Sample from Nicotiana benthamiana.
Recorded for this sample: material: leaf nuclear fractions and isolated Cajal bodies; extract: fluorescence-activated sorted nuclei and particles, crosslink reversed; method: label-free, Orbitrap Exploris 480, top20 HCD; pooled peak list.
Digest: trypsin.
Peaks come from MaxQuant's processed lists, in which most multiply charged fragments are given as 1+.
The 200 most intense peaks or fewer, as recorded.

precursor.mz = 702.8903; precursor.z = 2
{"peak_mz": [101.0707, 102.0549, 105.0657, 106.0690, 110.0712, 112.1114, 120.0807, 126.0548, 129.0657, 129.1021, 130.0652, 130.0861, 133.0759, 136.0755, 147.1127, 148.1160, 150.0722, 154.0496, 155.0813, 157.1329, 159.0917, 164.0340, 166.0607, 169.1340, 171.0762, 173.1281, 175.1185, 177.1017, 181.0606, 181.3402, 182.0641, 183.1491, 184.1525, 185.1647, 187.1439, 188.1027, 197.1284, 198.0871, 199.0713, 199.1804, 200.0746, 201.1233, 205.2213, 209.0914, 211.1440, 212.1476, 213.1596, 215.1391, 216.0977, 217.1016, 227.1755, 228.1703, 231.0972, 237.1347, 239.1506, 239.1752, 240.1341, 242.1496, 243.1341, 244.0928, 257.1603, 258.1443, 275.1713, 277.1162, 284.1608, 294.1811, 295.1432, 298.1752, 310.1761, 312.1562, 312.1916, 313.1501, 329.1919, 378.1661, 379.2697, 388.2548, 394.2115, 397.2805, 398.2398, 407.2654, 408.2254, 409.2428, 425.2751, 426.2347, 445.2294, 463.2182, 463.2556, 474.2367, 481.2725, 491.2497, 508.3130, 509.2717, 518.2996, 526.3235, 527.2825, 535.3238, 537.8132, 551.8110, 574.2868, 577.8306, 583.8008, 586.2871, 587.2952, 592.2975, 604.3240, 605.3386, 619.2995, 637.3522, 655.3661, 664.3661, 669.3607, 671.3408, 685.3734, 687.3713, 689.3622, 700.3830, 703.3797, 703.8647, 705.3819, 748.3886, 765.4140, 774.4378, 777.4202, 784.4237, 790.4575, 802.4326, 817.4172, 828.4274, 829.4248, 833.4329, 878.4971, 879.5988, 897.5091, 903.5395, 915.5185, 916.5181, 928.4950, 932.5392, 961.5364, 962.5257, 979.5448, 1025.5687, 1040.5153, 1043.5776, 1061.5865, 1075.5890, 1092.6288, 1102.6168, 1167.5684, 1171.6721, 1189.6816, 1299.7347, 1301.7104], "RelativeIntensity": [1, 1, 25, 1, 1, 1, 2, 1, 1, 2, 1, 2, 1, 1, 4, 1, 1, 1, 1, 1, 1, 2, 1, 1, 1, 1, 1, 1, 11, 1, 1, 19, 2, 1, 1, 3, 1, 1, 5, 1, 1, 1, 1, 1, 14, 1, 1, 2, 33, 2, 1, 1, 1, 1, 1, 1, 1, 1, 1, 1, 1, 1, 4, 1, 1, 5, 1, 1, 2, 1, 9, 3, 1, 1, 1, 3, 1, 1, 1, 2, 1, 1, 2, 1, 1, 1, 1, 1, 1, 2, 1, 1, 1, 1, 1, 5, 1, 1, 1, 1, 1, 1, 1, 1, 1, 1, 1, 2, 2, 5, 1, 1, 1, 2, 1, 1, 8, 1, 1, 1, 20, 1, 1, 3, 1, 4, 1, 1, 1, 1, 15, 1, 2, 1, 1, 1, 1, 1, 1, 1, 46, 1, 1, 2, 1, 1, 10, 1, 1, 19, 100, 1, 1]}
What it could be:
1. SQPLTITEFLQK	almost certain, 99%
Monoisotopic mass: 1403.7660 Da
Mass error: +0.0 ppm
Bond coverage: 10 of 11
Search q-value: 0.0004
Measured neutral mass: 1403.766 Da
Fragment matches:
1189.6816	y10
979.5448	y8
216.0977	b2
765.4140	y6
1171.6721	y10-H2O
183.1491	internal PL-CO
878.4971	y7
211.1440	internal PL
1092.6288	y9
312.1916	internal PLT
535.3238	y4
199.0713	b2-NH3
294.1811	internal PLT-H2O
664.3661	y5
147.1127	y1
275.1713	y2
388.2548	y3
188.1027	a2
313.1501	b3
120.0807	immonium F
217.1016	b2 iso1
425.2751	internal PLTI
129.1021	y1-H2O
655.3661	internal PLTITE
491.2497	internal ITEF
184.1525	internal PL-CO iso1
215.1391	internal LT
130.0861	y1-NH3
212.1476	internal PL iso1
258.1443	y2-NH3
198.0871	b2-H2O
257.1603	y2-H2O
101.0707	immonium Q
378.1661	internal TEF
187.1439	internal LT-CO
295.1432	b3-H2O
526.3235	internal PLTIT
1299.7347	y11-H2O
426.2347	b4
481.2725	y8-H2O 2+
242.1496	internal LQ
197.1284	internal LT-H2O
277.1162	internal EF
509.2717	b5-H2O
961.5364	y8-H2O
408.2254	b4-H2O
962.5257	y8-NH3
102.0549	immonium E
398.2398	a4
445.2294	internal TITE
537.8132	y9-H2O 2+
200.0746	b2-NH3 iso1
518.2996	y4-NH3
748.3886	y6-NH3
231.0972	internal TE
527.2825	b5
148.1160	y1 iso1